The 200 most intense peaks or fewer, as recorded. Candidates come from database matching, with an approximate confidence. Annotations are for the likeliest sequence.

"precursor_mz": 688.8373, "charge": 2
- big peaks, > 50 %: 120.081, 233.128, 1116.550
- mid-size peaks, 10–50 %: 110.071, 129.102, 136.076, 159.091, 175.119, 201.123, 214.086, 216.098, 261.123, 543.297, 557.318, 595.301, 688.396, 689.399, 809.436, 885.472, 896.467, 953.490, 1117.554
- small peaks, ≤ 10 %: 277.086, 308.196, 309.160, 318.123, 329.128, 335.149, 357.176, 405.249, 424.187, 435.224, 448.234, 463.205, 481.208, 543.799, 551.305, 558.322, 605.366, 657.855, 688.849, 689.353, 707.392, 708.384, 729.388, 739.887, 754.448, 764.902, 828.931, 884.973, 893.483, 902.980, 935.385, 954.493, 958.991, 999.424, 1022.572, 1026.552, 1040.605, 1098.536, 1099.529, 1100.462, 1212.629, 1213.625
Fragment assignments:
  120.081 imm F
  136.076 imm Y
  175.119 y1+
  233.128 a2+
  261.123 b2+
  318.123 y2-NH3+
  335.149 y2+
  424.187 b3+
  448.234 y3+
  481.208 b4+
  595.301 y4+
  708.384 y5+
  809.436 y6+
  896.467 y7+
  953.490 y8+
  954.493 y8+ 13C
  1098.536 y9-H2O+
  1116.550 y9+
  1117.554 y9+ 13C
ID: [+26.0157]-SFYGSTLFLC[+57.0215]R (confidence 0.55); else something else (confidence 0.45)
Neutral mass: 1375.660 Da

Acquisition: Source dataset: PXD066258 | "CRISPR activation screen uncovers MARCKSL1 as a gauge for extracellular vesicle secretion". Organism: Homo sapiens. Enzymatic digestion was performed using trypsin. Tandem mass spectra were obtained by HCD.